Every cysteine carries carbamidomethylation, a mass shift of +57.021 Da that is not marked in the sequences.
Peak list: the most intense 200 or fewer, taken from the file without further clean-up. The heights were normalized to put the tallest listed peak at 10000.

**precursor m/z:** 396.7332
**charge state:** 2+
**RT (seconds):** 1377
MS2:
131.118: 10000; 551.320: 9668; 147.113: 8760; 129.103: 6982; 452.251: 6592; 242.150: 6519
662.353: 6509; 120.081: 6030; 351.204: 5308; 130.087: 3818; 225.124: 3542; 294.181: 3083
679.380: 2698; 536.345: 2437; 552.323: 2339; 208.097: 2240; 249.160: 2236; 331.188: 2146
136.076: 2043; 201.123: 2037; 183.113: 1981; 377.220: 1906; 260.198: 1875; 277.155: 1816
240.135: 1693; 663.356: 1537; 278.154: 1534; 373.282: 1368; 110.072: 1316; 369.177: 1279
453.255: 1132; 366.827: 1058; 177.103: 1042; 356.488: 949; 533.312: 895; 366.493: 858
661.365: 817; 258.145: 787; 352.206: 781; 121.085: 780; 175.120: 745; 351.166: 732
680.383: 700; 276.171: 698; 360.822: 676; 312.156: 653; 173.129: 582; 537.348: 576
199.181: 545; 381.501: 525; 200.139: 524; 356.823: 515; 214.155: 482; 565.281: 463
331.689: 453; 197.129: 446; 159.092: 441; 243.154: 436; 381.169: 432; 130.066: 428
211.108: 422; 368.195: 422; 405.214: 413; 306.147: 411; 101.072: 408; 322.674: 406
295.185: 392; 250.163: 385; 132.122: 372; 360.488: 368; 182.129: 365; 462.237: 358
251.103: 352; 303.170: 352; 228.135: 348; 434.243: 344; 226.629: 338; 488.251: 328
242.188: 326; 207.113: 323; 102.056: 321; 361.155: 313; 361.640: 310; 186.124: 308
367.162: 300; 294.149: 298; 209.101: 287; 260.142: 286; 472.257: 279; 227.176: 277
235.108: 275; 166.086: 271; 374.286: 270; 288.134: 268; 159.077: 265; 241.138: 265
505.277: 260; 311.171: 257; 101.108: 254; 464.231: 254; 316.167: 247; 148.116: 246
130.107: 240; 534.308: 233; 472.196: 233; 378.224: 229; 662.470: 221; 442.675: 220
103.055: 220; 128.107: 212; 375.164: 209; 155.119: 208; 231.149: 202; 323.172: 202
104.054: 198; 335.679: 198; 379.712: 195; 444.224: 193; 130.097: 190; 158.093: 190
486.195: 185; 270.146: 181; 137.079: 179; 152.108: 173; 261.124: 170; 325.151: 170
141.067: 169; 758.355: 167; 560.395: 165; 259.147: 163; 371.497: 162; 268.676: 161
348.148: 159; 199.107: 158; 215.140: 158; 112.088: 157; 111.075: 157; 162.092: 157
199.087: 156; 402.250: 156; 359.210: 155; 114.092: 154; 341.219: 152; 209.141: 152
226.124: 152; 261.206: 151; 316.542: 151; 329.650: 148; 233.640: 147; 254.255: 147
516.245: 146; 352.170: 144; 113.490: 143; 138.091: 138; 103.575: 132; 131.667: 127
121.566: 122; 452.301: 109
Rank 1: LQVTGFK (confidence 0.99)
Elemental formula: C37H61N9O10; Calculated mass: 791.4541 Da; Mass error: -2.9 ppm; Matched intensity: 63%; Bond coverage: 6 of 6; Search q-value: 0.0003; Taxon: Salmo salar; Measured neutral mass: 791.452 Da; Order taken from the database: none
Ions assigned: immonium Q = 101.072, immonium K = 101.108, immonium F = 120.081, immonium F M+1 = 121.085, y_1-H2O = 129.103, y_1-NH3 = 130.087, int. TG-H2O = 141.067, y_1 = 147.113, y_1 M+1 = 148.116, int. TG = 159.077, int. VT-CO = 173.129, int. VT-H2O = 183.113, int. QV-CO = 200.139, int. VT = 201.123, a_2 = 214.155, b_2-NH3 = 225.124, b_2-NH3 M+1 = 226.124, y_4^2 = 226.629, int. QV = 228.135, int. VTG-H2O = 240.135, int. VTG-H2O M+1 = 241.138, b_2 = 242.150, b_2 M+1 = 243.154, int. VTG = 258.145, int. VTG M+1 = 259.147, y_2-H2O = 276.171, y_2-NH3 = 277.155, int. TGF-H2O = 288.134, y_2 = 294.181, y_2 M+1 = 295.185, int. TGF = 306.147, y_6-H2O^2 = 331.188, y_6-H2O^2 M+1 = 331.689, b_3 = 341.219, y_3 = 351.204, y_3 M+1 = 352.206, int. VTGF = 405.214, y_4-H2O = 434.243, y_4 = 452.251, y_4 M+1 = 453.255, y_5-H2O = 533.312, y_5 = 551.320, y_5 M+1 = 552.323, y_6-H2O = 661.365, y_6-NH3 = 662.353, y_6-NH3 M+1 = 663.356, y_6 = 679.380, y_6 M+1 = 680.383

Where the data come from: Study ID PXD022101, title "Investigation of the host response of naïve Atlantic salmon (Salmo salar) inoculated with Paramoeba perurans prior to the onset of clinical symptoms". The biological source of the sample is Salmo salar. The sample: material: blood serum. Enzyme: trypsin. Measured on Q Exactive (HCD).